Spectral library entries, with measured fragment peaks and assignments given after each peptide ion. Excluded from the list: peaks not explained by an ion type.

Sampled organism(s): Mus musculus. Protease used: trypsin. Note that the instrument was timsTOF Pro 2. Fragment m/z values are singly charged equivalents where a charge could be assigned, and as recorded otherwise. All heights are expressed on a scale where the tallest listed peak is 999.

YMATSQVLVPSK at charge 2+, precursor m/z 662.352
- 295.108|143 (b2)
- 331.194|952 (y3)
- 366.148|175 (b3)
- 428.252|92 (int(SQVL))
- 430.265|343 (y4)
- 467.194|70 (b4)
- 543.347|95 (y5)
- 770.474|131 (y7)
- 781.351|149 (b7)
- 857.508|183 (y8)
- 894.443|282 (b8)
- 958.557|273 (y9)
- 993.509|343 (b9)
- 1011.566|367 (y10-H2O)
- 1029.598|999 (y10)
- 1323.691|724 (precursor)
Conf.: 0.99